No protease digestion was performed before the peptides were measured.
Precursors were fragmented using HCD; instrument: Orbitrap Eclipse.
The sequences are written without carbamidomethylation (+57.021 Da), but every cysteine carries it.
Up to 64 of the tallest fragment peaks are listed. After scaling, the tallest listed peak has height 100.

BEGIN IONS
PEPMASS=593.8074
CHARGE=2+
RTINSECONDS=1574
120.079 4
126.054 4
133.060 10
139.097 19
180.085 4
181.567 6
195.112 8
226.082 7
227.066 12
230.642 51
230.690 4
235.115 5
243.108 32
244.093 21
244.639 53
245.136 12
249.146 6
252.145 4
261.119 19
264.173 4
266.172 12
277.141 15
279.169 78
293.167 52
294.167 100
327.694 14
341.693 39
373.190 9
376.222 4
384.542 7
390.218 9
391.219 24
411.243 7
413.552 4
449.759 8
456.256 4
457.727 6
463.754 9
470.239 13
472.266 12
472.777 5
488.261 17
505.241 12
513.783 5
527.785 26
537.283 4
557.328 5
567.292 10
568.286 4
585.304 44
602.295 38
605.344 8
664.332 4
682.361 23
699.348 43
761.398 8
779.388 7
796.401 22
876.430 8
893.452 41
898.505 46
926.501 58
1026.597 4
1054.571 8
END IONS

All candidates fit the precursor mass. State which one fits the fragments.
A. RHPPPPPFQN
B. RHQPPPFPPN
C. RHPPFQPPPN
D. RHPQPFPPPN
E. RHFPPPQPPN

Which one? A, RHPPPPPFQN. How many b and y ions does each candidate match? 15 for A, 5 for B, 8 for C, 7 for D and 5 for E.

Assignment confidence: 99%
Fragment annotation: y1+ (133.060), y2+ (261.119), y4+ (505.241), y5+ (602.295), y6+ (699.348), y7+ (796.401), y8+ (893.452), b2+ (294.167), b3+ (391.219), b5++ (293.167), b6++ (341.693), b7++ (390.218), b8+ (926.501), b8++ (463.754), b9++ (527.785), y2-H2O+ (243.108), y2-NH3+ (244.093), y8-NH3+ (876.430), b2-NH3+ (277.141), a2+ (266.172), a8+ (898.505), int(PP) (195.112), int(PFQ) (373.190), int(PPFQ) (470.239), int(PPPFQ) (567.292), Imm-F (120.079)